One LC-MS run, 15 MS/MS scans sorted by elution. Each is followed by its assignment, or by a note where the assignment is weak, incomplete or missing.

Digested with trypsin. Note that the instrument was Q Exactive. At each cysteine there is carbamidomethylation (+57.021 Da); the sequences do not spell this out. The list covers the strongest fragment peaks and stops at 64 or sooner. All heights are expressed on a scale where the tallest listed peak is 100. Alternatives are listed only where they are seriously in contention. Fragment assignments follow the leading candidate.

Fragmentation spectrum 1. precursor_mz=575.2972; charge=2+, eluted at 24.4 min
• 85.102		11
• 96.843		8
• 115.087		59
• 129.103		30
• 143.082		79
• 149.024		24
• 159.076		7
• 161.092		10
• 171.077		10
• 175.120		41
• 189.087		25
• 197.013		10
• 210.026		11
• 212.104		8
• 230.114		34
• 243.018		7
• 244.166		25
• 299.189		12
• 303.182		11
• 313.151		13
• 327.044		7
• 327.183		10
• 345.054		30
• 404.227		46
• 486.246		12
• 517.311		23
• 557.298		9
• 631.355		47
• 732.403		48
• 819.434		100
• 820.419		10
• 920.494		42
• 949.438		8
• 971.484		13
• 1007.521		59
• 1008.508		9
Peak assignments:
* 175.120 = y1
* 303.182 = y2
* 404.227 = y3
* 517.311 = y4
* 631.355 = y5
* 732.403 = y6
* 819.434 = y7
* 920.494 = y8
* 1007.521 = y9
* 143.082 = b2
* 230.114 = b3
* 212.104 = b3-18
* 313.151 = b4-18
* 115.087 = a2
* 159.076 = AS internal
* 161.092 = ST-28 internal
* 171.077 = ST-18 internal
* 189.087 = ST internal
Matches:
- AASTSTNITQR (99%)
Chemical formula: C45H80N16O19
Calculated mass: 1148.5786 Da
Order not shown by the fragments: none

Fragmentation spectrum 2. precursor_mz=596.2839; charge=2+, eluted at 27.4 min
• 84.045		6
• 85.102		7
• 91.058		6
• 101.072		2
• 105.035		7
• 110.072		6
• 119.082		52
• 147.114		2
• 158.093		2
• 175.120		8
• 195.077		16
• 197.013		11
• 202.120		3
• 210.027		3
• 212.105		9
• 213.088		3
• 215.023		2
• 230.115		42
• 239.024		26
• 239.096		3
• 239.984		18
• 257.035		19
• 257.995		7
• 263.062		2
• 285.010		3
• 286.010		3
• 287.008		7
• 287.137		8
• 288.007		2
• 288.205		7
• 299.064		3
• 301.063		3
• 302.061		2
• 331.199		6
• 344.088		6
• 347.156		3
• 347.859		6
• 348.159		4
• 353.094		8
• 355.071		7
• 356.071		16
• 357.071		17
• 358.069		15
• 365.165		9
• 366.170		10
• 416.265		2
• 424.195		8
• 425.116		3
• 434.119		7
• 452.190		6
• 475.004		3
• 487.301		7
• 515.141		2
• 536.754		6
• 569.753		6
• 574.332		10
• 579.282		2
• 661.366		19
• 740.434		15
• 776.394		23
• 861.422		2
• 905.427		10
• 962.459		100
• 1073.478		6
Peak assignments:
* 175.120 = y1
* 288.205 = y2
* 416.265 = y3
* 487.301 = y4
* 574.332 = y5
* 661.366 = y6
* 776.394 = y7
* 962.459 = y9
* 230.115 = b2
* 287.137 = b3
* 158.093 = y1-17
* 536.754 = y10-18^2+
* 212.105 = b2-18
* 213.088 = b2-17
* 202.120 = a2
* 84.045 = imm E-18
* 101.072 = imm Q
Matches:
- TQGEDSSAQLR (99%)
Chemical formula: C46H78N16O21
Calculated mass: 1190.5527 Da
Order not shown by the fragments: T1-Q2
Probably mixed in: DAAGHPVVNPSK (2+), giving y1 147.114, y3 331.199, b5 452.190, y7 740.434, b9 861.422

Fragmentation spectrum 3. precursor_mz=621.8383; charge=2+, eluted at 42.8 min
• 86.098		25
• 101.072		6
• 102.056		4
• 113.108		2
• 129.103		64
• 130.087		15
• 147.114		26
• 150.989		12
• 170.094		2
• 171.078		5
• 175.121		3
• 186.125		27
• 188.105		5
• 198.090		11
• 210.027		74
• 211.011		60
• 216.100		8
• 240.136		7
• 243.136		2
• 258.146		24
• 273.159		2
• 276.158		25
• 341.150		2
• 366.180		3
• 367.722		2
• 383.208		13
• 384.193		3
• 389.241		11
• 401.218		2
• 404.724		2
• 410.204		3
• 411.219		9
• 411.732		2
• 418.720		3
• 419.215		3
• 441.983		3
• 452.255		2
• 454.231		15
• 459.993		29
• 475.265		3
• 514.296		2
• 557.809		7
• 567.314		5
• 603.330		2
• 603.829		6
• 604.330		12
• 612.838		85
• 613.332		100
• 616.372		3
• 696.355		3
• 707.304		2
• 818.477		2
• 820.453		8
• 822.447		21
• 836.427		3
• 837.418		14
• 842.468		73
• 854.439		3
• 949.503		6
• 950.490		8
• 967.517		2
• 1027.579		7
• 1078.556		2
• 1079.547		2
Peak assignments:
* 147.114 = y1
* 276.158 = y2
* 389.241 = y3
* 616.372 = y5
* 842.468 = y7
* 1027.579 = y9
* 514.296 = y9^2+
* 557.809 = y10^2+
* 216.100 = b2
* 401.218 = b4
* 854.439 = b8
* 967.517 = b9
* 129.103 = y1-18
* 130.087 = y1-17
* 258.146 = y2-18
* 198.090 = b2-18
* 383.208 = b4-18
* 384.193 = b4-17
* 836.427 = b8-18
* 837.418 = b8-17
* 418.720 = b8-18^2+
* 419.215 = b8-17^2+
* 949.503 = b9-18
* 950.490 = b9-17
* 475.265 = b9-18^2+
* 1078.556 = b10-18
* 1079.547 = b10-17
* 101.072 = a1
* 188.105 = a2
* 612.838 = precursor-18^2+
* 613.332 = precursor-17^2+
* 186.125 = GK internal
* 243.136 = IE internal
* 273.159 = SGK internal
* 341.150 = PEN internal
* 454.231 = PENI internal
* 567.314 = PENII internal
* 86.098 = imm L/I
* 102.056 = imm E
Matches:
- QSGKPENIIEK (99%)
Chemical formula: C53H91N15O19
Calculated mass: 1241.6616 Da
Order not shown by the fragments: G3-K4, P5-E6, N7-I8

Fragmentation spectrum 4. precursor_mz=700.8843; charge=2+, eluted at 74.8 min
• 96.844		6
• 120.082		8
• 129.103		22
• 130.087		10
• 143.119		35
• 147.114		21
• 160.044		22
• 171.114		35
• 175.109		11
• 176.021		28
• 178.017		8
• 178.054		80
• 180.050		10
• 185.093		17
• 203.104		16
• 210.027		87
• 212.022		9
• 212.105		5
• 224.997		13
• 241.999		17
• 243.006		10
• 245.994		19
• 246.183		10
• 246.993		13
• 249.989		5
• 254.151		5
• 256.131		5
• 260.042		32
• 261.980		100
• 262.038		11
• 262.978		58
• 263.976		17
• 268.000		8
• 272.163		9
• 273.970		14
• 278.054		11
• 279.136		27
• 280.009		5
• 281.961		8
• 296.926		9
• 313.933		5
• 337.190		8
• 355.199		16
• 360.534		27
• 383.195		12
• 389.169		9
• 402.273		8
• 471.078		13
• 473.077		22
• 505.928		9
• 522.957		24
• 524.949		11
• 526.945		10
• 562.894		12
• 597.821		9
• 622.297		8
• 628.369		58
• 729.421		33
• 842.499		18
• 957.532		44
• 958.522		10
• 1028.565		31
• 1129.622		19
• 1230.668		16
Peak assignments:
* 147.114 = y1
* 246.183 = y2
* 402.273 = y4
* 628.369 = y6
* 729.421 = y7
* 842.499 = y8
* 957.532 = y9
* 1028.565 = y10
* 1129.622 = y11
* 1230.668 = y12
* 171.114 = b2
* 272.163 = b3
* 129.103 = y1-18
* 130.087 = y1-17
* 254.151 = b3-18
* 355.199 = b4-18
* 143.119 = a2
* 383.195 = PEGV internal
* 389.169 = TTAD internal
Matches:
- AVTTADLTPEGVVK (99%)
Chemical formula: C61H105N15O22
Calculated mass: 1399.7559 Da
Order not shown by the fragments: A1-V2, P9-E10, G11-V12

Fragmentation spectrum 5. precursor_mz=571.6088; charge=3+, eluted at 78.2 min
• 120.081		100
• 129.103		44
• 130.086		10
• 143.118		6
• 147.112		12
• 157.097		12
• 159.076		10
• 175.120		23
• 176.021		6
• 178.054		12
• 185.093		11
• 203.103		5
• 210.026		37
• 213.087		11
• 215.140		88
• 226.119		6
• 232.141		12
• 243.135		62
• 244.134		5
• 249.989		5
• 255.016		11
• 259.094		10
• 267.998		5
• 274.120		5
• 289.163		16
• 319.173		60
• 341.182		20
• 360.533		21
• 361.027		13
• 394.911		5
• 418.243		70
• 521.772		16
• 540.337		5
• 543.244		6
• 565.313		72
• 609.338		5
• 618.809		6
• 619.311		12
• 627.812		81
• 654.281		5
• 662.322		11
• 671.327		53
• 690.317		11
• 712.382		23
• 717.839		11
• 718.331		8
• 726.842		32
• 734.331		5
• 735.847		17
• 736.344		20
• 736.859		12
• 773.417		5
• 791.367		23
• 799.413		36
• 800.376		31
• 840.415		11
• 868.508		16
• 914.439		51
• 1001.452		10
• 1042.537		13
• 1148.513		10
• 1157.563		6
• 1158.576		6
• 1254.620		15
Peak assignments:
* 175.120 = y1
* 232.141 = y2
* 319.173 = y3
* 418.243 = y4
* 565.313 = y5
* 712.382 = y6
* 799.413 = y7
* 914.439 = y8
* 1042.537 = y9
* 521.772 = y9^2+
* 1157.563 = y10
* 1254.620 = y11
* 627.812 = y11^2+
* 671.327 = y12^2+
* 735.847 = y13^2+
* 800.376 = y14^2+
* 243.135 = b2
* 1001.452 = b9
* 1148.513 = b10
* 618.809 = y11-18^2+
* 662.322 = y12-18^2+
* 726.842 = y13-18^2+
* 791.367 = y14-18^2+
* 215.140 = a2
* 157.097 = SP-28 internal
* 185.093 = SP internal
* 213.087 = PD internal
* 259.094 = EE internal
* 341.182 = PDK internal
* 543.244 = PDKDS internal
* 690.317 = PDKDSF internal
* 120.081 = imm F
* 736.344 = y13^2+ M+1
* 1158.576 = y10 M+1
Matches:
- IEESPDKDSFFVSGR (99%)
Chemical formula: C75H113N19O27
Calculated mass: 1711.8053 Da
Order not shown by the fragments: none

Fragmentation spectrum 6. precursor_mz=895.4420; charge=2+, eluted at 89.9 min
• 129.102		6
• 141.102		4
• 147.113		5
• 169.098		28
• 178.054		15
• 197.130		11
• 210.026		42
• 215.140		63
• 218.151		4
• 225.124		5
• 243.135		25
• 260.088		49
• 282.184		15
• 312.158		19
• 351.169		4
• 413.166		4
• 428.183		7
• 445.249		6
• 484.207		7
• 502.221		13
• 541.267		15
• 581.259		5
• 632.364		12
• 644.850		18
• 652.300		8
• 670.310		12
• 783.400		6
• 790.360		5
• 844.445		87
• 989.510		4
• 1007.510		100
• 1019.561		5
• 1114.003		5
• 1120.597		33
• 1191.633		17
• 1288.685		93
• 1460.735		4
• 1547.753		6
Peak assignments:
* 147.113 = y1
* 218.151 = y2
* 632.364 = y6
* 844.445 = y8
* 1007.510 = y9
* 1120.597 = y10
* 1191.633 = y11
* 1288.685 = y12
* 644.850 = y12^2+
* 1460.735 = y14
* 1547.753 = y15
* 243.135 = b2
* 502.221 = b5
* 670.310 = b7
* 783.400 = b8
* 129.102 = y1-18
* 989.510 = y9-18
* 225.124 = b2-18
* 312.158 = b3-18
* 484.207 = b5-18
* 581.259 = b6-18
* 652.300 = b7-18
* 215.140 = a2
* 141.102 = PA-28 internal
* 169.098 = PA internal
* 260.088 = SGD internal
* 282.184 = PAI internal
* 413.166 = PDEA internal
* 445.249 = PAIY internal
Matches:
- EISGDPAIYPDEATLAK (90%)
Chemical formula: C79H124N18O29
Calculated mass: 1788.8782 Da
Order not shown by the fragments: E1-I2, G4-D5, P10-D11, E12-L15

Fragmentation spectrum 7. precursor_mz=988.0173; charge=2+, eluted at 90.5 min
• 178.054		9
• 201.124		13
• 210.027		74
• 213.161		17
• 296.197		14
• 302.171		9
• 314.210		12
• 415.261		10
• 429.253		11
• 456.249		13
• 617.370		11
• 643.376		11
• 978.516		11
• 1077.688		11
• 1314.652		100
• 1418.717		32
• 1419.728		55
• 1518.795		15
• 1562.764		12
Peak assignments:
* 1314.652 = y12
* 1562.764 = y14
* 213.161 = b2
* 314.210 = b3
* 296.197 = b3-18
* 643.376 = b6-18
* 302.171 = TVT internal
Matches:
- LVTVTFPENYQASHLAGK (60%)

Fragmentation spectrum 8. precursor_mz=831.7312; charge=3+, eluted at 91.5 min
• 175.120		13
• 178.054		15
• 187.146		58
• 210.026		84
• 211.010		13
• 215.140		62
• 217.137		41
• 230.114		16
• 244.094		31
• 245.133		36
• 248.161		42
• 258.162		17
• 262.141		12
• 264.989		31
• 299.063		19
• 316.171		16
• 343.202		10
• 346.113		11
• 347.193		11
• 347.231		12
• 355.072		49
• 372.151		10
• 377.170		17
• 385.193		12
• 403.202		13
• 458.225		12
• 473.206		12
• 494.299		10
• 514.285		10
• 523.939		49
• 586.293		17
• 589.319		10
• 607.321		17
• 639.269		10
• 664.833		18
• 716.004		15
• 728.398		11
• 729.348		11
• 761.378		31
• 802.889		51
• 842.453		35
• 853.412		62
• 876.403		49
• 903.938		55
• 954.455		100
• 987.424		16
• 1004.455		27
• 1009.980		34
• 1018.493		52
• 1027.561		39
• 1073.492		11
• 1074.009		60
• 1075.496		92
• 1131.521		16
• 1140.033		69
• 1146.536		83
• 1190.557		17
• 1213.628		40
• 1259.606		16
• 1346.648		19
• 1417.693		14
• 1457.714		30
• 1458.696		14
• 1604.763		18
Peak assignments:
* 248.161 = y2
* 347.231 = y3
* 494.299 = y4
* 728.398 = y6
* 842.453 = y7
* 1027.561 = y9
* 514.285 = y9^2+
* 1213.628 = y11
* 607.321 = y11^2+
* 664.833 = y12^2+
* 1457.714 = y13
* 729.348 = y13^2+
* 1604.763 = y14
* 802.889 = y14^2+
* 853.412 = y15^2+
* 903.938 = y16^2+
* 954.455 = y17^2+
* 1018.493 = y18^2+
* 1140.033 = y20^2+
* 1190.557 = y21^2+
* 215.140 = b2
* 458.225 = b4
* 586.293 = b5
* 1009.980 = y18-17^2+
* 1074.009 = y19-17^2+
* 1131.521 = y20-17^2+
* 187.146 = a2
* 230.114 = QT internal
* 244.094 = DQ internal
* 372.151 = DQQ internal
Matches:
- LTDQQTTTFEDGEGKNFSFVTK (99%)
Chemical formula: C109H165N27O40
Calculated mass: 2492.1707 Da
Order not shown by the fragments: D3-Q4, G12-E13, G14-K15, F17-S18, T21-K22
Probably mixed in: LMASLAAQDGDVIDDK (2+), giving b2 245.133, y2 262.141, b3 316.171, y3 377.170, b4 403.202, y5 589.319, y8 876.403, y9 1004.455, y10 1075.496, y11 1146.536, y13 1346.648, y14 1417.693

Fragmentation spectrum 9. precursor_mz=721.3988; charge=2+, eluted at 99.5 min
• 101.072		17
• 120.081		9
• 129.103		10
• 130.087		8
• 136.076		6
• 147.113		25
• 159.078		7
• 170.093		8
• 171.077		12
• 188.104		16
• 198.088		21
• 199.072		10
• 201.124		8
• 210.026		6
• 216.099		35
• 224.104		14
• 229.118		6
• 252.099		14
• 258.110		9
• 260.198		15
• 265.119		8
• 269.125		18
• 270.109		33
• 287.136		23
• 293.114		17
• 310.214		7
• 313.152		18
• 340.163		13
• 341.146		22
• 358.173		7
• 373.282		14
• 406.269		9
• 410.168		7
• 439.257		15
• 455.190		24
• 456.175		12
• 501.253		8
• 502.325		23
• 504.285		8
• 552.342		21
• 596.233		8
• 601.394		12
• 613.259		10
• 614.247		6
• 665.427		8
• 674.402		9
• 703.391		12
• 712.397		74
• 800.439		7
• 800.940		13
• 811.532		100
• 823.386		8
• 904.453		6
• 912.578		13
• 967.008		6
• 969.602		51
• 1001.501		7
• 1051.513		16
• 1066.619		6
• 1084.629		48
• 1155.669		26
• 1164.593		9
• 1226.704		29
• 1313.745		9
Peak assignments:
* 147.113 = y1
* 260.198 = y2
* 373.282 = y3
* 502.325 = y4
* 601.394 = y5
* 811.532 = y7
* 406.269 = y7^2+
* 912.578 = y8
* 969.602 = y9
* 1084.629 = y10
* 1155.669 = y11
* 1226.704 = y12
* 1313.745 = y13
* 216.099 = b2
* 287.136 = b3
* 358.173 = b4
* 129.103 = y1-18
* 130.087 = y1-17
* 1066.619 = y10-18
* 198.088 = b2-18
* 199.072 = b2-17
* 269.125 = b3-18
* 270.109 = b3-17
* 340.163 = b4-18
* 341.146 = b4-17
* 455.190 = b5-18
* 456.175 = b5-17
* 613.259 = b7-18
* 614.247 = b7-17
* 1051.513 = b11-18
* 1164.593 = b12-18
* 101.072 = a1
* 188.104 = a2
* 712.397 = precursor-18^2+
* 159.078 = SA internal
* 201.124 = VE-28 internal
* 229.118 = VE internal
* 258.110 = AAD internal
* 310.214 = PLV internal
* 439.257 = PLVE internal
* 552.342 = PLVEL internal
* 665.427 = PLVELI internal
Matches:
- QSAADGTPLVELIK (99%)
Chemical formula: C63H108N16O22
Calculated mass: 1440.7824 Da
Order not shown by the fragments: P8-L9

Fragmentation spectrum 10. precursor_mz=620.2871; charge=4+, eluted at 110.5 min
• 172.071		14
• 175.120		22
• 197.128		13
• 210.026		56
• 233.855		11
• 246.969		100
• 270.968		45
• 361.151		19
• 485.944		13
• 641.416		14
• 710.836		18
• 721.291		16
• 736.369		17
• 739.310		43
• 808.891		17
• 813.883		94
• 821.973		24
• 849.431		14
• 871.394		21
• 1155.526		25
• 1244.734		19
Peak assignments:
* 175.120 = y1
* 871.394 = y7
* 1155.526 = y9
* 813.883 = y14^2+
* 739.310 = b7
* 721.291 = b7-18
* 361.151 = b7-18^2+
Matches:
- GHEEGQTIGAETLHFSDHEEVR (60%)

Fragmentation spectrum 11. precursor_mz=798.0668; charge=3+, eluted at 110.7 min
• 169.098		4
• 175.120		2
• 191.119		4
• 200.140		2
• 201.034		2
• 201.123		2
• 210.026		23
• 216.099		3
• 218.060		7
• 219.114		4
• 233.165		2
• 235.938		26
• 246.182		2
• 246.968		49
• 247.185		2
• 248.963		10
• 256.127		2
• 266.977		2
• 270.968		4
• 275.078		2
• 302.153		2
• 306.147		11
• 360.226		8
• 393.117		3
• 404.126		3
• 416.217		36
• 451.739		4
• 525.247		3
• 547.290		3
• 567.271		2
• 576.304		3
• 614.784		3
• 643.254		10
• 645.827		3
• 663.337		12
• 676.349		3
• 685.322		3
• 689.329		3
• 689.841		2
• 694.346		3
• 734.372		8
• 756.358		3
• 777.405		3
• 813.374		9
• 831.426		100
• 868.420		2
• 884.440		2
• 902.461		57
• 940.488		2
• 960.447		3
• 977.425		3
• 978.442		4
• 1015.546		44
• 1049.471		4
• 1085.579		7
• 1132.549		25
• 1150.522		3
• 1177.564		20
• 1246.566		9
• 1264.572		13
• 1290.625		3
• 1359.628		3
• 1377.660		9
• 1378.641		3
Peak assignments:
* 246.182 = y2
* 360.226 = y4
* 576.304 = y6
* 663.337 = y7
* 734.372 = y8
* 831.426 = y9
* 416.217 = y9^2+
* 902.461 = y10
* 451.739 = y10^2+
* 1015.546 = y11
* 218.060 = b2
* 275.078 = b3
* 404.126 = b4
* 978.442 = b10
* 1049.471 = b11
* 1150.522 = b12
* 1264.572 = b13
* 1377.660 = b14
* 643.254 = b7-18
* 1246.566 = b13-18
* 1359.628 = b14-18
* 169.098 = AP internal
* 191.119 = FA-28 internal
* 201.123 = TV internal
* 216.099 = TN internal
* 219.114 = FA internal
Matches:
- GCGEGTVGIFATNIIAPASSEGGVK (99%)
Chemical formula: C102H166N28O36S
Calculated mass: 2391.1740 Da
Order not shown by the fragments: G1-C2, G5-F10, S20-E21, V24-K25

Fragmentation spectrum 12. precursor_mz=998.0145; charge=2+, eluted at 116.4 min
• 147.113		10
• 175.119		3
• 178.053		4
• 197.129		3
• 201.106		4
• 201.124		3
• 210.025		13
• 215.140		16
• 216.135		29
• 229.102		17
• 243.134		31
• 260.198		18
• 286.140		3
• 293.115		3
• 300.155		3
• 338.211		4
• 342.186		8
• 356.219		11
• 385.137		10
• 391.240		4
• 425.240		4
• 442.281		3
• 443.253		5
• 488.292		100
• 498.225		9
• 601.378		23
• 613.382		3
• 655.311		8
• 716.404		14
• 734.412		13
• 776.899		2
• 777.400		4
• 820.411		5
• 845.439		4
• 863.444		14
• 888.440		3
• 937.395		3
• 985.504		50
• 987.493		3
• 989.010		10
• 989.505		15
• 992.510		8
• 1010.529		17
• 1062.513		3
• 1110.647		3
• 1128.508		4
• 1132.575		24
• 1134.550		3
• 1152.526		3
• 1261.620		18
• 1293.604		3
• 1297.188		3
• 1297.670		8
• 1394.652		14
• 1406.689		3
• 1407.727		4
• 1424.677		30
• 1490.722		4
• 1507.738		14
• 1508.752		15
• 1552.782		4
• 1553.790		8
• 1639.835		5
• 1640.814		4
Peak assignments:
* 147.113 = y1
* 260.198 = y2
* 391.240 = y3
* 488.292 = y4
* 601.378 = y5
* 716.404 = y6
* 888.440 = y8
* 985.504 = y9
* 1132.575 = y10
* 1261.620 = y11
* 1424.677 = y12
* 1552.782 = y13
* 776.899 = y13^2+
* 1639.835 = y14
* 820.411 = y14^2+
* 243.134 = b2
* 356.219 = b3
* 443.253 = b4
* 734.412 = b6
* 863.444 = b7
* 1010.529 = b8
* 1394.652 = b12
* 1507.738 = b13
* 1406.689 = y12-18
* 338.211 = b3-18
* 425.240 = b4-18
* 845.439 = b7-18
* 992.510 = b8-18
* 1490.722 = b13-17
* 215.140 = a2
* 989.010 = precursor-18^2+
* 989.505 = precursor-17^2+
* 201.106 = PM-28 internal
* 201.124 = LS internal
* 216.135 = SK internal
* 229.102 = PM internal
* 293.115 = YE internal
* 342.186 = IPM internal
* 385.137 = PGDD internal
* 498.225 = PGDDI internal
* 777.400 = y13^2+ M+1
* 1508.752 = b13 M+1
Matches:
- ELLSKYEFPGDDIPMIK (99%)
Chemical formula: C92H143N19O28S
Calculated mass: 1994.0071 Da
Order not shown by the fragments: E1-L2, G10-D11

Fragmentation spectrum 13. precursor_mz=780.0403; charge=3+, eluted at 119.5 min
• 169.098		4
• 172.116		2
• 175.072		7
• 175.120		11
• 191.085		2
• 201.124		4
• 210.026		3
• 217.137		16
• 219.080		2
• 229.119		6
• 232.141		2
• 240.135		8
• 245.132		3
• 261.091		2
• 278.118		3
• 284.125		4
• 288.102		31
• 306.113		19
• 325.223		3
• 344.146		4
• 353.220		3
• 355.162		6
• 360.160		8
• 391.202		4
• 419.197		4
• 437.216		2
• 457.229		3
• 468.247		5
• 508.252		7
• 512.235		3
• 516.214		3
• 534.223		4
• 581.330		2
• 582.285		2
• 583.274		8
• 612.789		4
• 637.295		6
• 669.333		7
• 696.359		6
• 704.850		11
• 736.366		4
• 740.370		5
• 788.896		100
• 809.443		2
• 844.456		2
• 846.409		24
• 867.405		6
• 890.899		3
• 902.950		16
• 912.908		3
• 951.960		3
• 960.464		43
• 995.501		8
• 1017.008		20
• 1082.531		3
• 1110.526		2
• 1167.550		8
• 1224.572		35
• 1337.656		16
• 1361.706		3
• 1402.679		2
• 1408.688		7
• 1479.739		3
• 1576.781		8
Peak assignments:
* 175.120 = y1
* 437.216 = y3
* 508.252 = y4
* 637.295 = y5
* 736.366 = y6
* 867.405 = y7
* 995.501 = y8
* 1110.526 = y9
* 1167.550 = y10
* 1224.572 = y11
* 612.789 = y11^2+
* 1337.656 = y12
* 669.333 = y12^2+
* 1408.688 = y13
* 704.850 = y13^2+
* 1479.739 = y14
* 740.370 = y14^2+
* 1576.781 = y15
* 788.896 = y15^2+
* 846.409 = y16^2+
* 902.950 = y17^2+
* 960.464 = y18^2+
* 1017.008 = y19^2+
* 1082.531 = y20^2+
* 175.072 = b2
* 306.113 = b3
* 419.197 = b4
* 534.223 = b5
* 951.960 = y18-17^2+
* 288.102 = b3-18
* 516.214 = b5-18
* 278.118 = a3
* 391.202 = a4
* 169.098 = PA internal
* 191.085 = SM-28 internal
* 201.124 = ID-28 internal
* 217.137 = MI-28 internal
* 219.080 = SM internal
* 229.119 = ID internal
* 240.135 = PAA internal
* 245.132 = MI internal
* 284.125 = DPA internal
* 344.146 = DLD internal
* 353.220 = PAAL internal
* 355.162 = DPAA internal
* 360.160 = MID internal
* 457.229 = IDLD internal
Matches:
- SSMIDLDPAALGGDKMVEAFDR (99%)
Chemical formula: C99H160N26O35S2
Calculated mass: 2337.0981 Da
Order not shown by the fragments: F20-D21

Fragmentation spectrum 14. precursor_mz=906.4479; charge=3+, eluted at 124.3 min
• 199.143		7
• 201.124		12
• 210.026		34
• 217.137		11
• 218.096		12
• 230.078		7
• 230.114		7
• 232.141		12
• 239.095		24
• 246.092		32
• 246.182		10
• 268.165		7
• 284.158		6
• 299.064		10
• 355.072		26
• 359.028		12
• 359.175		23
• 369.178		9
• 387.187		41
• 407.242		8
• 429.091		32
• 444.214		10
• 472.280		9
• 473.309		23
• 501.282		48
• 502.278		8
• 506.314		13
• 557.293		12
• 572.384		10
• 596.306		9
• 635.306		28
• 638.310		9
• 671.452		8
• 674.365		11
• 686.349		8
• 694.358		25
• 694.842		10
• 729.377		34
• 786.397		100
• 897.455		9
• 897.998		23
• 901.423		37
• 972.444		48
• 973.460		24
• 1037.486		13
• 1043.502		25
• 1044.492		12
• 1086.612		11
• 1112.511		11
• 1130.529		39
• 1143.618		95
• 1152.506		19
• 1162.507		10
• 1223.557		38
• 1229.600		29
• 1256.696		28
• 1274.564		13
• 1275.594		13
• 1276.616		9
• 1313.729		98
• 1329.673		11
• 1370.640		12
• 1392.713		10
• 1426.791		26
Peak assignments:
* 232.141 = y2
* 694.358 = y6
* 1037.486 = y9
* 1152.506 = y10
* 1223.557 = y11
* 1370.640 = y12
* 407.242 = b4
* 506.314 = b5
* 674.365 = b13^2+
* 1329.673 = b13-18
Matches:
- VAHVVPMLSLDNAFADEDVSEFVGR (90%)
Chemical formula: C120H185N31O39S
Calculated mass: 2716.3167 Da
Order not shown by the fragments: V1-V4, P6-A13, E17-V19, S20-V23, G24-R25
Probably mixed in: IGTDLGLGNDWVVNIVK (2+), giving y2 246.182, b4 387.187, y4 473.309, b6 557.293, y6 671.452, y10 1143.618, y12 1313.729

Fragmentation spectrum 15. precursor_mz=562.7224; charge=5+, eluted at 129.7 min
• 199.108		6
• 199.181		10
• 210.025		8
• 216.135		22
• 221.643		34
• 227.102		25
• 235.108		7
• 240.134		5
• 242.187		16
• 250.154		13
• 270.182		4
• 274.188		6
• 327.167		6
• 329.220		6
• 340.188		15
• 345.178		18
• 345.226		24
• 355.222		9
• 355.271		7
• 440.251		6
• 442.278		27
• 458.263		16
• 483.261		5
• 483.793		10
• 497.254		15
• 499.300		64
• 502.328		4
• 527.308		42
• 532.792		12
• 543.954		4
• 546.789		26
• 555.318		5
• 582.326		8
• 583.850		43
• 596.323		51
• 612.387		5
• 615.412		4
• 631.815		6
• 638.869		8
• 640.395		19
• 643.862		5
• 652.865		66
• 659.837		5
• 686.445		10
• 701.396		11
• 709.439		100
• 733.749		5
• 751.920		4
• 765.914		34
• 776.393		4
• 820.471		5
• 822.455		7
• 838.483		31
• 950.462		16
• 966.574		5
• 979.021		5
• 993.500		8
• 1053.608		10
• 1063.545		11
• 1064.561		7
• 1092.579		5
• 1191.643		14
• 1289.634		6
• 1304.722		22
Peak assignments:
* 274.188 = y2
* 345.226 = y3
* 442.278 = y4
* 221.643 = y4^2+
* 499.300 = y5
* 250.154 = y5^2+
* 612.387 = y6
* 709.439 = y7
* 355.222 = y7^2+
* 838.483 = y8
* 966.574 = y9
* 483.793 = y9^2+
* 1053.608 = y10
* 527.308 = y10^2+
* 583.850 = y11^2+
* 640.395 = y12^2+
* 242.187 = b2
* 355.271 = b3
* 993.500 = b9
* 497.254 = b9^2+
* 1092.579 = b10
* 546.789 = b10^2+
* 1191.643 = b11
* 596.323 = b11^2+
* 1304.722 = b12
* 652.865 = b12^2+
* 701.396 = b13^2+
* 765.914 = b14^2+
* 822.455 = b15^2+
* 820.471 = y8-18
* 643.862 = b12-18^2+
* 199.108 = PE-28 internal
* 216.135 = SK internal
* 227.102 = PE internal
* 327.167 = SKE-18 internal
* 329.220 = KLS internal
* 340.188 = LPE internal
* 345.178 = SKE internal
* 458.263 = ISKE internal
Matches:
- LKLSSPDDHVVLPEIISKEPLGPAVR (99%)
Chemical formula: C127H213N33O38
Calculated mass: 2808.5749 Da
Order not shown by the fragments: L1-K2, S4-H9, V25-R26